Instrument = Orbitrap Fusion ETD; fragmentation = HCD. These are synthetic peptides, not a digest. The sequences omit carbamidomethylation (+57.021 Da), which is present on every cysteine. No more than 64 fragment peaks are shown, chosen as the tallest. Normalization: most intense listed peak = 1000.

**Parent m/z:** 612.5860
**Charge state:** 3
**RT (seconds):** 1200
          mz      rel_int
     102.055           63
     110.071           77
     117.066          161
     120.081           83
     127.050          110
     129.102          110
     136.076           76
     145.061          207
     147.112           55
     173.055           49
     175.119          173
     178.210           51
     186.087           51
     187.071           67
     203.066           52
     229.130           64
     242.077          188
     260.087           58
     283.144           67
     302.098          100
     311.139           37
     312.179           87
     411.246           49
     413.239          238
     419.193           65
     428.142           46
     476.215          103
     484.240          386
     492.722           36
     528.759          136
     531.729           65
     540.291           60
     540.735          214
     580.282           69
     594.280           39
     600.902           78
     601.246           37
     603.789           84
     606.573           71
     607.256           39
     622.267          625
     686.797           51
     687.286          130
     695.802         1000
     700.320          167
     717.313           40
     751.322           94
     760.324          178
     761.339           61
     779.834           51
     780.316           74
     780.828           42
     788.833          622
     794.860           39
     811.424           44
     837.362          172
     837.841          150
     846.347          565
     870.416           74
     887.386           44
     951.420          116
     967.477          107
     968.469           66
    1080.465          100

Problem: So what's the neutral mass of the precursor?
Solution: Multiplying (m/z − 1.00728) by 3 gives a neutral mass of 1834.736 Da.

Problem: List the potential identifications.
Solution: GSDGEFYENHCEVHR, very high, 99%

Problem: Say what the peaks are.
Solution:
| m/z | ion |
|---|---|
| 175.119 | y(1) +R |
| 312.179 | y(2) +H |
| 411.246 | y(3) +V |
| 540.291 | y(4) +E |
| 700.320 | y(5) +C |
| 419.193 | y(6) 2+ +H |
| 951.420 | y(7) +N |
| 476.215 | y(7) 2+ |
| 1080.465 | y(8) +E |
| 540.735 | y(8) 2+ |
| 622.267 | y(9) 2+ +Y |
| 695.802 | y(10) 2+ +F |
| 760.324 | y(11) 2+ +E |
| 788.833 | y(12) 2+ +G |
| 846.347 | y(13) 2+ +D |
| 145.061 | b(2) +GS |
| 260.087 | b(3) +D |
| 531.729 | y(8)-H2O 2+ |
| 686.797 | y(10)-H2O 2+ |
| 687.286 | y(10)-NH3 2+ |
| 751.322 | y(11)-H2O 2+ |
| 779.834 | y(12)-H2O 2+ |
| 780.316 | y(12)-NH3 2+ |
| 837.841 | y(13)-NH3 2+ |
| 127.050 | b(2)-H2O |
| 242.077 | b(3)-H2O |
| 428.142 | b(5)-H2O |
| 117.066 | a(2) |
| 173.055 | internal DG |
| 187.071 | internal GE |
| 203.066 | internal SD |
| 283.144 | internal FY-CO |
| 302.098 | internal DGE |
| 311.139 | internal FY |
| 102.055 | imm E |
| 110.071 | imm H |
| 120.081 | imm F |
| 136.076 | imm Y |
| 780.828 | y(12)-NH3 2+ isotope |

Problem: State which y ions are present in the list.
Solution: y1, y2, y3, y4, y5, y6, y7, y8, y9, y10, y11, y12 and y13.